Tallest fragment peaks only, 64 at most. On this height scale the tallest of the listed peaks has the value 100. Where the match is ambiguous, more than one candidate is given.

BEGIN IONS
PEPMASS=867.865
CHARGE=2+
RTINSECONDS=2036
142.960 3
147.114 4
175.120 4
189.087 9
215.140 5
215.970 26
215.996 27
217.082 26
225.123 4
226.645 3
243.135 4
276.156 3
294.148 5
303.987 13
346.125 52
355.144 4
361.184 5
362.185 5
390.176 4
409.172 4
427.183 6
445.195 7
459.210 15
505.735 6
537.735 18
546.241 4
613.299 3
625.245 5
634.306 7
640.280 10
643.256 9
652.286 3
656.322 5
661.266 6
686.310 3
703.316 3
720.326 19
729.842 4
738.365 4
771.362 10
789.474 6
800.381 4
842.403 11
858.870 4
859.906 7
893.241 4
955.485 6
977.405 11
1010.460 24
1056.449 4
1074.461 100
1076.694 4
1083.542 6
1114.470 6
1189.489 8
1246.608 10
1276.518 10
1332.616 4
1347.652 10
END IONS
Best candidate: SEELSDPPC(+57.02)PAEEM(+15.99)K
Est. probability: 0.99
Could also be: none close
Molecular formula: C70H111N17O30S2 | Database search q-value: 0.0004 | Measured neutral mass: 1733.715 Da | Order not shown by the fragments: S1-E2, P8-C9, P10-E13
Fragment ions: 147.114 (y1); 294.148 (y2); 720.326 (y6); 977.405 (y8); 1074.461 (y9); 537.735 (y9²⁺); 1189.489 (y10); 1276.518 (y11); 217.082 (b2); 346.125 (b3); 459.210 (b4); 546.241 (b5); 661.266 (b6); 656.322 (y6-CH4SO); 1010.460 (y9-CH4SO); 1056.449 (y9-H2O); 505.735 (y9-CH4SO²⁺); 643.256 (b6-H2O); 189.087 (a2); 215.140 (EL-CO internal); 225.123 (EL-H2O internal); 243.135 (EL internal); 355.144 (PPC(+57.02) internal); 427.183 (PAEE internal); 445.195 (ELSD internal)

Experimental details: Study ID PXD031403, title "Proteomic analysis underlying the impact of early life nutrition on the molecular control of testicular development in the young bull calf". Source species: Bos taurus. Sample conditions: material: testes parenchyma. Enzyme: trypsin. Mass spectrometer: Q Exactive. Fragmentation method: HCD.